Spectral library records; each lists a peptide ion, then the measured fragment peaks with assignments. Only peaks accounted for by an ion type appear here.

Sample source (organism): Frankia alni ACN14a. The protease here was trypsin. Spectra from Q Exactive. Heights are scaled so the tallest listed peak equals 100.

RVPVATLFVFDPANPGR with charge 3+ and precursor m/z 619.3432
169.098	3.7 <PA internal>
175.119	11.6 <y1>
187.144	9.5 <TL-CO internal>
215.140	3.3 <TL internal>
219.149	10.0 <FV-CO internal>
247.146	5.9 <FV internal>
263.103	3.2 <FD internal>
283.141	4.1 <PAN internal>
303.689	4.9 <b6-H2O(2+)>
306.167	17.0 <y6(2+)>
312.166	5.8 <y3-NH3>
329.193	12.2 <y3>
360.232	8.9 <b7-H2O(2+)>
369.233	2.8 <b7(2+)>
442.773	3.7 <b8(2+)>
514.274	6.5 <y5>
523.334	4.2 <b5>
606.373	17.0 <b6-H2O>
611.327	100.0 <y6>
624.384	14.7 <b6>
709.472	7.7 <a7>
726.354	16.1 <y7>
737.468	35.5 <b7>
856.546	10.2 <a8>
873.421	21.2 <y8>
884.537	33.3 <b8>
955.613	8.9 <a9>
972.495	7.3 <y9>
983.606	10.5 <b9>
1119.556	4.0 <y10>
1245.690	5.0 <b11>
Conf.: 0.99

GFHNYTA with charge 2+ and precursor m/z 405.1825
74.061	54.4 <imm T>
87.056	10.1 <imm N>
90.056	65.3 <y1>
110.072	51.3 <imm H>
120.081	16.9 <imm F>
136.076	100.0 <imm Y>
173.093	9.4 <y2-H2O>
177.102	27.9 <a2>
191.103	23.0 <y2>
252.109	30.2 <HN internal>
285.134	8.2 <FH internal>
324.149	46.8 <b3-H2O>
342.156	25.3 <b3>
352.143	4.7 <b6-NH3(2+)>
399.178	6.5 <FHN internal>
415.173	6.8 <HNY internal>
428.202	5.8 <a4>
439.174	5.5 <b4-NH3>
456.199	32.8 <b4>
591.266	8.0 <a5>
619.263	8.3 <b5>
Conf.: 0.95

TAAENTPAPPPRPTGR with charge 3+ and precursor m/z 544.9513
115.086	8.7 <AA-CO internal>
143.082	18.3 <AA internal>
145.097	33.3 <a2>
158.091	9.6 <y1-NH3>
173.092	48.3 <b2>
175.118	31.7 <y1>
201.086	13.2 <AE internal>
216.096	7.4 <NT internal>
244.128	10.9 <b3>
430.235	13.0 <y4>
430.739	19.3 <y8-NH3(2+)>
439.252	36.4 <y8(2+)>
523.298	100.0 <y10(2+)>
573.823	22.9 <y11(2+)>
621.831	8.6 <y12-H2O(2+)>
622.335	13.1 <y12-NH3(2+)>
630.843	25.4 <y12(2+)>
686.361	9.3 <y13-H2O(2+)>
686.849	7.3 <y13-NH3(2+)>
695.363	29.3 <y13(2+)>
722.370	7.2 <y14-NH3(2+)>
730.883	36.2 <y14(2+)>
Conf.: 0.98

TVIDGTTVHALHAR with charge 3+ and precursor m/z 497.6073
110.072	6.4 <imm H>
157.109	2.4 <y1-H2O>
173.129	100.0 <a2>
175.119	14.0 <y1>
183.113	2.6 <b2-H2O>
201.123	28.5 <b2>
229.118	3.2 <ID internal>
246.156	3.6 <y2>
352.701	11.6 <y6(2+)>
383.215	6.9 <y3>
402.236	3.5 <y7(2+)>
452.759	4.7 <y8(2+)>
503.285	2.5 <y9(2+)>
522.786	3.7 <y10-H2O(2+)>
531.794	15.7 <y10(2+)>
567.338	17.9 <y5>
580.302	4.3 <y11-H2O(2+)>
589.307	18.6 <y11(2+)>
636.847	4.4 <y12-H2O(2+)>
645.850	20.6 <y12(2+)>
704.395	31.1 <y6>
803.464	7.9 <y7>
904.513	7.7 <y8>
1062.579	3.0 <y10>
1177.608	2.6 <y11>
Conf.: 0.99

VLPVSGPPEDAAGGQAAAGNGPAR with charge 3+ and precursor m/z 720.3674
169.134	21.8 <PV-CO internal>
175.119	15.7 <y1>
185.165	29.8 <a2>
186.088	15.8 <GQ internal>
197.129	16.5 <PV internal>
200.103	5.8 <QA internal>
213.160	21.2 <b2>
243.109	20.7 <GGQ internal>
284.161	14.2 <PVS internal>
310.213	10.7 <b3>
314.146	11.8 <AGGQ internal>
324.154	5.3 <PPE internal>
341.183	9.5 <PVSG internal>
343.210	9.1 <y3>
400.231	19.6 <y4>
409.280	6.5 <b4>
439.182	13.7 <PPED internal>
514.273	14.9 <y5>
554.264	6.4 <y6-NH3>
571.295	85.0 <y6>
625.304	5.6 <y7-NH3>
642.333	86.4 <y7>
696.339	6.1 <y8-NH3>
713.370	100.0 <y8>
784.407	67.1 <y9>
795.371	6.6 <y18-NH3(2+)>
803.882	19.2 <y18(2+)>
832.389	5.8 <y19(2+)>
912.464	13.1 <y10>
969.493	11.0 <y11>
973.964	5.3 <y22(2+)>
1009.482	6.2 <y12-NH3>
1026.508	32.8 <y12>
1062.550	7.0 <b11>
1133.585	6.0 <b12>
Conf.: 0.99